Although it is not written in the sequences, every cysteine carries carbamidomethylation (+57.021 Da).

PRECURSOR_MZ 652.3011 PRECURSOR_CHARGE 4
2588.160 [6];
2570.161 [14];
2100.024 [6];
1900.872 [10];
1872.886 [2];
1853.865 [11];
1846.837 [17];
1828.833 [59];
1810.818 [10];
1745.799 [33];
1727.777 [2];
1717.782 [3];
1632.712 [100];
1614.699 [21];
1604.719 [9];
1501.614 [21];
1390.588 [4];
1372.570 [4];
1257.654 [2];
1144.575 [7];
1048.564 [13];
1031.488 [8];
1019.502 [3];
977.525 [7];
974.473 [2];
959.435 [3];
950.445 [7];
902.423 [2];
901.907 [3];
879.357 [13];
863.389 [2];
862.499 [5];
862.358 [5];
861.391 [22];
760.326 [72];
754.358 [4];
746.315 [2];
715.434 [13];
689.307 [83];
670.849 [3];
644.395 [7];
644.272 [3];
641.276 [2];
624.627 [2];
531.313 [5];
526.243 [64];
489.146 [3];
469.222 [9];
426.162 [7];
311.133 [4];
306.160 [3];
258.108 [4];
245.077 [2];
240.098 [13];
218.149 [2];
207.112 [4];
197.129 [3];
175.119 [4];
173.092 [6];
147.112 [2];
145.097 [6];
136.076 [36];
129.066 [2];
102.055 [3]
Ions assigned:
a1	102.055
imm Y	136.076
internal TA-CO	145.097
internal TA	173.092
y1	175.119
b2	245.077
y2	306.160
y3	469.222
b4	489.146
y4	526.243
internal PPTSEE	641.276
y5	689.307
y7	861.391
b7	879.357
b17-H2O²⁺	950.445
b17²⁺	959.435
y8	974.473
b12-H2O	1372.570
b12	1390.588
b13-H2O	1501.614
a14	1604.719
b14-H2O	1614.699
b14	1632.712
b15-H2O	1727.777
b15	1745.799
b16-H2O	1828.833
b16	1846.837
y18-H2O	2100.024
Best match: EDEDPHRPPTSEELLTAYGYMR
Conf.: high, 99%
Other contenders: n/a
Formula: C112H168N30O40S | Monoisotopic mass: 2605.1755 Da | Error: -0.1 ppm | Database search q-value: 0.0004 | From protein: Large subunit GTPase 1 homolog (LSG1, Q9H089) | Location: 496-517 | Protein's organism: Homo sapiens | Precursor neutral mass: 2605.175 Da | Order not shown by the fragments: E1-D2, E3-D4, P5-R7, P8-E12, E13-L14

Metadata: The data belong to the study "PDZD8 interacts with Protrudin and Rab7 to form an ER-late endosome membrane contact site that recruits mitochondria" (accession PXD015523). Sampled organism(s): Homo sapiens. Experimental condition: strain: HCT116; material: cells; treatment: DSP crosslinking; extract: immunoprecipitation, on-bead tryptic digest. The peptides result from digestion with trypsin. Instrument = Q Exactive Plus. Multiply charged fragments may be listed at their singly charged m/z, since the data were charge-deconvoluted.